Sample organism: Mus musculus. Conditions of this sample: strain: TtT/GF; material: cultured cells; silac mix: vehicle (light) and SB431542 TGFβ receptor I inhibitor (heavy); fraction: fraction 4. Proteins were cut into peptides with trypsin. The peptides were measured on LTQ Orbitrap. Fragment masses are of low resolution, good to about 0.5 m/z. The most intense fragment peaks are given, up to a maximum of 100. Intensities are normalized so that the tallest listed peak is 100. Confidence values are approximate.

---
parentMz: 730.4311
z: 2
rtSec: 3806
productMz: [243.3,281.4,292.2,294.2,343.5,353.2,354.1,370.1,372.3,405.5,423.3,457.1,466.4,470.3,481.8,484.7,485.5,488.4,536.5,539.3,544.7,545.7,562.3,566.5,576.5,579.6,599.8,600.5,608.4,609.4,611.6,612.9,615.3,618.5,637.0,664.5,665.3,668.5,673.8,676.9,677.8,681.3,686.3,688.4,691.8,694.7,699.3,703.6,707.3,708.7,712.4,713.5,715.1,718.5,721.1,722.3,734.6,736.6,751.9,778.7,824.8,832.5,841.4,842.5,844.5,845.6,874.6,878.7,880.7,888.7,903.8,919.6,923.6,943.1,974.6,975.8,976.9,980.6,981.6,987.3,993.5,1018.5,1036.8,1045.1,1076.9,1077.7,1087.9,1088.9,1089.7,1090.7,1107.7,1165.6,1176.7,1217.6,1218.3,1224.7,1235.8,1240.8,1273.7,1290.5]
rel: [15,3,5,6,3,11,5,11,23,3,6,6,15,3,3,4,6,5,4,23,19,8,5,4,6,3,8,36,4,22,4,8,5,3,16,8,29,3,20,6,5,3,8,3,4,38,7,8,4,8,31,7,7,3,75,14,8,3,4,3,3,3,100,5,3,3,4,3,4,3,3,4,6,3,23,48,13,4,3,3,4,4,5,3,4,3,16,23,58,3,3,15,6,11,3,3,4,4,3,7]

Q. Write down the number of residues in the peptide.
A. Residues: 12.

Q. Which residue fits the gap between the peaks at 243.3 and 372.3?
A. It works out to 129.0, which fits glutamate (E) (residue mass 129.0).

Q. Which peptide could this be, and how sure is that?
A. IEEIK[Label:13C(6)]DFLLTAR[Label:13C(6)] (confidence 0.99)

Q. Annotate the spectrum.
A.
243.3 → b2
353.2 → y3
372.3 → b3
466.4 → y4
485.5 → b4
579.6 → y5
600.5 → y10-H2O²⁺
609.4 → y10²⁺
721.1 → prec-H2O²⁺
734.6 → b6
841.4 → y7
842.5 → y7 isotope
975.8 → y8
976.9 → y8 isotope
1088.9 → y9
1089.7 → b9-H2O
1107.7 → b9
1217.6 → y10